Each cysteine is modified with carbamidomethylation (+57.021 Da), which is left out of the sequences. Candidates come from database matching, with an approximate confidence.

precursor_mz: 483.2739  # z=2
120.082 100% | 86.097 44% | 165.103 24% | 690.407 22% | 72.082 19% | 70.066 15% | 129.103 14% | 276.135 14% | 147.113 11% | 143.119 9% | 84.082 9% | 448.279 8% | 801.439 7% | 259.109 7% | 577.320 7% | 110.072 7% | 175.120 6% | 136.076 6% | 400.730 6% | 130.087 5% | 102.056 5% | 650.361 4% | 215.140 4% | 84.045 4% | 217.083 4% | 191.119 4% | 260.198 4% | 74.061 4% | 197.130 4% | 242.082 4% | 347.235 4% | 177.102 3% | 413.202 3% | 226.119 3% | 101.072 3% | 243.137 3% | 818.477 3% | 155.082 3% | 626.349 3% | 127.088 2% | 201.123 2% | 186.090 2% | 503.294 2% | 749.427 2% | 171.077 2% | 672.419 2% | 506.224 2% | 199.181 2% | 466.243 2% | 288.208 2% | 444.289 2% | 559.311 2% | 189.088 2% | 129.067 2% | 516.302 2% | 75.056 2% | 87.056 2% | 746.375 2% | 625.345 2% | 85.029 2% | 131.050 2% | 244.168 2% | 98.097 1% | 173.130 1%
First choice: FQLETSLK (confidence 99%)
Elemental formula: C44H72N10O14 | Mass error: +10.7 ppm | Share of listed intensity explained: 64% | Backbone bonds with an ion: 6 of 7 | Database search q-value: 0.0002 | Source protein: Aldo-keto reductase family 7 member A3 (AKR7A3, O95154) | Organism: Homo sapiens
Peak identities: 74.061: Imm-T | 84.045: Imm-E-18 | 84.082: Imm-K-17 | 86.097: Imm-L/I | 101.072: Imm-Q | 102.056: Imm-E | 120.082: Imm-F | 129.103: y1-18 | 130.087: y1-17 | 147.113: y1 | 171.077: internal-TS-18 | 173.130: internal-SL-28 | 189.088: internal-TS | 201.123: internal-SL | 215.140: internal-LE-28 | 243.137: internal-LE | 259.109: b2-17 | 260.198: y2 | 276.135: b2 | 347.235: y3 | 400.730: y7-18^2 | 448.279: y4 | 559.311: y5-18 | 577.320: y5 | 690.407: y6 | 801.439: y7-17

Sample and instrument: The sample was sourced from Homo sapiens. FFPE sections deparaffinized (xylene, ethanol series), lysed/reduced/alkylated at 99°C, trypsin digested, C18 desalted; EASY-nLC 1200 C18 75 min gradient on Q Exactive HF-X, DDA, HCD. Experimental condition: material: kidney biopsy, formalin-fixed paraffin-embedded; clinical group: focal segmental glomerulosclerosis (children). The peptides result from digestion with trypsin. Fragmentation technique: HCD.